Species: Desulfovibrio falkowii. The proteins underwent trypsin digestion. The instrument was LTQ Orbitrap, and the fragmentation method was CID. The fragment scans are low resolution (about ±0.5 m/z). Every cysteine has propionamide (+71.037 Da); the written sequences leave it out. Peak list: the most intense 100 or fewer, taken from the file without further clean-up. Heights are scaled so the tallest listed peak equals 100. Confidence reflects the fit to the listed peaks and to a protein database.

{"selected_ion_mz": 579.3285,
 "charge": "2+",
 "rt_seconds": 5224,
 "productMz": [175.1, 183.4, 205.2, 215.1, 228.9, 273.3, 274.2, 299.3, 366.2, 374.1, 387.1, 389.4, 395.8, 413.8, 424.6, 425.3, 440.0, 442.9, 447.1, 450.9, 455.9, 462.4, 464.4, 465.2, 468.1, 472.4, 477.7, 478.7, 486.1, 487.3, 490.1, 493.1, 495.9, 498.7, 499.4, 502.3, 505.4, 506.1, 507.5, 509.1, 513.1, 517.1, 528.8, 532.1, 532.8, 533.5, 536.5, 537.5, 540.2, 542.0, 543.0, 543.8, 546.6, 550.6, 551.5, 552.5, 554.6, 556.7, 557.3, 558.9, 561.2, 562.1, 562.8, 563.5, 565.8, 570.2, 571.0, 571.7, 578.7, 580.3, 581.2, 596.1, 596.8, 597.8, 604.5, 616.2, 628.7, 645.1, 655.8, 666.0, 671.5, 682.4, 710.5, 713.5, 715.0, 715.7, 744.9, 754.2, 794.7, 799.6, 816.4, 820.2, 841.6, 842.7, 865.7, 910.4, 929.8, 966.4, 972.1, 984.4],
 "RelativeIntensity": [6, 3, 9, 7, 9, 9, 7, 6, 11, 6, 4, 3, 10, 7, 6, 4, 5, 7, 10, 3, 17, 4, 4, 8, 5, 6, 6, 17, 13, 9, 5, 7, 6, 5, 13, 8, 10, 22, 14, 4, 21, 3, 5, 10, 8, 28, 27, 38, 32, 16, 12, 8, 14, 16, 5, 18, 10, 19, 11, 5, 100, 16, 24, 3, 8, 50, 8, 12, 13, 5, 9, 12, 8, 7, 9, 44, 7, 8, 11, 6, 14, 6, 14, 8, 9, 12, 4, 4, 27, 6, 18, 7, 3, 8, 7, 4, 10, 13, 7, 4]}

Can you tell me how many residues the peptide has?
It contains 10 residues.

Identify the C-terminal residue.
Arginine [R].

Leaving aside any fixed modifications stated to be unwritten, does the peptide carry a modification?
The answer is no.

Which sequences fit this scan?
EVLTVNDLVR
Reliability: 0.99
Also possible: none

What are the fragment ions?
  570.2 precursor-H2O++
  616.2 y5
  816.4 y7
  542.0 b5
  966.4 b9-NH3
  228.9 b2
  502.3 y4
  175.1 y1
  387.1 y3
  754.2 b7-NH3